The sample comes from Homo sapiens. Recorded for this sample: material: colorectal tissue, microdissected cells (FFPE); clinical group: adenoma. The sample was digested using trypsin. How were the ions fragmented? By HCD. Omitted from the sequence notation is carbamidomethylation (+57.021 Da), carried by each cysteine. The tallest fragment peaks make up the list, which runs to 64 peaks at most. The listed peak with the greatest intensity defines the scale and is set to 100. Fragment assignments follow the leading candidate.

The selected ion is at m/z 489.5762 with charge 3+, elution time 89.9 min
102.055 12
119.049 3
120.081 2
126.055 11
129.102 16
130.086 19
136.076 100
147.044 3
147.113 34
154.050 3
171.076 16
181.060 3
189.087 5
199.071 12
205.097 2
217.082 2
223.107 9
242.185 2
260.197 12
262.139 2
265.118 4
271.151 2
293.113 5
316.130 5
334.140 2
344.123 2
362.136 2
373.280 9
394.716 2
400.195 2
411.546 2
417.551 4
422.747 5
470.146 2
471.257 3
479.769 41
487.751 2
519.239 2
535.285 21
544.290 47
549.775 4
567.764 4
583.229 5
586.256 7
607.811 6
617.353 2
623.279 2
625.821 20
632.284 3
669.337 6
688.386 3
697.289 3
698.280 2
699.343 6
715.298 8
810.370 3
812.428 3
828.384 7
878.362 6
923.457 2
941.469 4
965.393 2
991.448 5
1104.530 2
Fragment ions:
102.06: a1
129.10: y1-H2O
130.09: y1-NH3
136.08: Imm-Y
147.11: y1
189.09: a2
199.07: b2-H2O
217.08: b2
242.19: y2-H2O
260.20: y2
265.12: YE-CO internal
271.15: NR internal
293.11: YE internal
362.14: b3-H2O
373.28: y3
400.20: ENR internal
417.55: y10^3
422.75: y7^2
471.26: y8-NH3^2
479.77: y8^2
535.29: y9-H2O^2
544.29: y9^2
617.35: y5
625.82: y10^2
669.34: y11^2
688.39: y6
Likeliest peptide: ESYENRAEDIIK
Probability correct: 99%
Competing matches: n/a
Mods: none
Calculated mass: 1465.7049 Da
Precursor error: +1.3 ppm
Cleavages seen: 10 of 11
Taxon: Homo sapiens
Measured neutral mass: 1465.707 Da
Order taken from the database: E8-D9